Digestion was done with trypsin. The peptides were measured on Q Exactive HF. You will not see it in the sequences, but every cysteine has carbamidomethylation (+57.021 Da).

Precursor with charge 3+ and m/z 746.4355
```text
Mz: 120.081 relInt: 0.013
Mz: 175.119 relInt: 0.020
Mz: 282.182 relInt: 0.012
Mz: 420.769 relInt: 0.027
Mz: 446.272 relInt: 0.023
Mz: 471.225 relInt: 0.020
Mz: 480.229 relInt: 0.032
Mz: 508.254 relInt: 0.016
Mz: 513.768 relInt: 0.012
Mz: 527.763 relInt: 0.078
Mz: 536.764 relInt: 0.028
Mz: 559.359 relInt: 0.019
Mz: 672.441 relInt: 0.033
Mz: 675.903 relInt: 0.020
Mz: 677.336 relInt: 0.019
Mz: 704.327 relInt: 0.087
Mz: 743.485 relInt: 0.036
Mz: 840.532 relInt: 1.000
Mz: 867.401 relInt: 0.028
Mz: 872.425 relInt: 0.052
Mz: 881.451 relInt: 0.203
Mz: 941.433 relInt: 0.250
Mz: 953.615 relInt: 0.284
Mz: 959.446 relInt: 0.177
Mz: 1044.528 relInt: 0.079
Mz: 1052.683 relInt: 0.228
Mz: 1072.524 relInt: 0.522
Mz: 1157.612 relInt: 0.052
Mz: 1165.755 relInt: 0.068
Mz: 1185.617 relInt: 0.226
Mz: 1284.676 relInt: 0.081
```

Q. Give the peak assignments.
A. 175.119 [y1 +R] | 446.272 [y4 +ALS] | 559.359 [y5 +L] | 672.441 [y6 +L] | 743.485 [y7 +A] | 840.532 [y8 +P] | 420.769 [y8^2+] | 953.615 [y9 +L] | 1052.683 [y10 +V] | 1165.755 [y11 +L] | 704.327 [b6] | 872.425 [b8 +PA] | 959.446 [b9 +S] | 480.229 [b9^2+] | 1072.524 [b10 +L] | 536.764 [b10^2+] | 1185.617 [b11 +L] | 1284.676 [b12 +V] | 941.433 [b9-H2O] | 471.225 [b9-H2O^2+] | 527.763 [b10-H2O^2+] | 1044.528 [a10] | 1157.612 [a11] | 282.182 [internal LPA]

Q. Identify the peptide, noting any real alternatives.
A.
1. SREETTPASLLVLPALLALSR (secure, 99%)

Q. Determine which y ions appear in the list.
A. y1, y4, y5, y6, y7, y8, y9, y10 and y11.

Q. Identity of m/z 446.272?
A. The ion at m/z 446.272 is y4, corresponding to the last 4 residues (ALSR), charge 1+.

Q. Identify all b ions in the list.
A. b6, b8, b9, b10, b11 and b12.

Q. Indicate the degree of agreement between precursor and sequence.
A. Using the theoretical m/z of 746.4336, one obtains an error of +2.5 ppm.